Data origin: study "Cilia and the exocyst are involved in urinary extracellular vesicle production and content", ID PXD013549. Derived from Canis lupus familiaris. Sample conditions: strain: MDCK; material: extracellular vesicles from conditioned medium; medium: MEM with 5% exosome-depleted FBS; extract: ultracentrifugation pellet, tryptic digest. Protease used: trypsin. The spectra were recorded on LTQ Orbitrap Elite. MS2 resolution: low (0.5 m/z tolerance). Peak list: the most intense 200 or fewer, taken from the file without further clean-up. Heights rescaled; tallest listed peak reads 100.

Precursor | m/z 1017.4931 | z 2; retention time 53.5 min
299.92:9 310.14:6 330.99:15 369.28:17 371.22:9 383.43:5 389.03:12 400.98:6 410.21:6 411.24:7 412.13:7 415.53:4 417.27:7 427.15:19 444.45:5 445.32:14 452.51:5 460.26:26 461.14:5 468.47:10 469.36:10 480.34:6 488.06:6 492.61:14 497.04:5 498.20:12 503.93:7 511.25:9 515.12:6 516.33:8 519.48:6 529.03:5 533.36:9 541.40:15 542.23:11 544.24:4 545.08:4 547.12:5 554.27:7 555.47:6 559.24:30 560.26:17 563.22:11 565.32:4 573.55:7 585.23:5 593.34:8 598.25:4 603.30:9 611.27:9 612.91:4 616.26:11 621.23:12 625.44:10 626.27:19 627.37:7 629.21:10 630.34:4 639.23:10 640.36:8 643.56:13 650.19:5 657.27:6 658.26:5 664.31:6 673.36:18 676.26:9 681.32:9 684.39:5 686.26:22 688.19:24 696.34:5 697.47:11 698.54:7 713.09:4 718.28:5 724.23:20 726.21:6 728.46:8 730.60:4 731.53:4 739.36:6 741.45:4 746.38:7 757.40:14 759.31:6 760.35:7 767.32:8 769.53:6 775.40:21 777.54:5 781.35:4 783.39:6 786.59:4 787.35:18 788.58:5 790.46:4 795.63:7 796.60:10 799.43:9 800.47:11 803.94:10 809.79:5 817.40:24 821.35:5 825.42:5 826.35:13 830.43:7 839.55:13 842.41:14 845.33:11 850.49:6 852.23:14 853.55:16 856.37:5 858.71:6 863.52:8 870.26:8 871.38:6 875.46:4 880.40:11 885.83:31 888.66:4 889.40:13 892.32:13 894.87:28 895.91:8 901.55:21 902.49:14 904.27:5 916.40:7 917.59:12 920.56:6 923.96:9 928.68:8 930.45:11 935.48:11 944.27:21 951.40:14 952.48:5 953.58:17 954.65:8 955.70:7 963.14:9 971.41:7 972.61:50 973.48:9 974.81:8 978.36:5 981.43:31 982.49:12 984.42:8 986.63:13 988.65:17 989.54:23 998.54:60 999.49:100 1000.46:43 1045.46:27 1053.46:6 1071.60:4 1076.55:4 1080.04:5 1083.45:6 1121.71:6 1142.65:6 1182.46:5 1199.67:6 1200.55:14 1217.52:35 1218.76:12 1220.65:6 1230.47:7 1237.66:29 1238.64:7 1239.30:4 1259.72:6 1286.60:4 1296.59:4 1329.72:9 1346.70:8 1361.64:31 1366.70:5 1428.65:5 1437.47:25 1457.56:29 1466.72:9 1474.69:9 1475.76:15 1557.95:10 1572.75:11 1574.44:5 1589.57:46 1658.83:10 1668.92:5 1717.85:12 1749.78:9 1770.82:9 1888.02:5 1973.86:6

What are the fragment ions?
b2: 330.99
y4: 445.32
b3: 460.26
b3 M+1: 461.14
b4: 559.24
y6: 673.36
b5: 688.19
b6-H2O: 799.43
b6: 817.40
b7-H2O: 856.37
y8: 917.59
b8-H2O: 971.41
b8: 989.54
y9: 1045.46
y10-H2O: 1142.65
y11-H2O: 1199.67
y11: 1217.52
y12: 1346.70
b11: 1361.64
b12-NH3 or y13-H2O: 1457.56
b12: 1474.69
y13: 1475.76
b13: 1589.57
b14: 1717.85
b15-H2O: 1770.82
b16: 1888.02

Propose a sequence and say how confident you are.
[+57.0215]-IC[+57.0215]EVEEGDKEDIDKAVK
Match confidence: 0.90
Alternative assignments: none close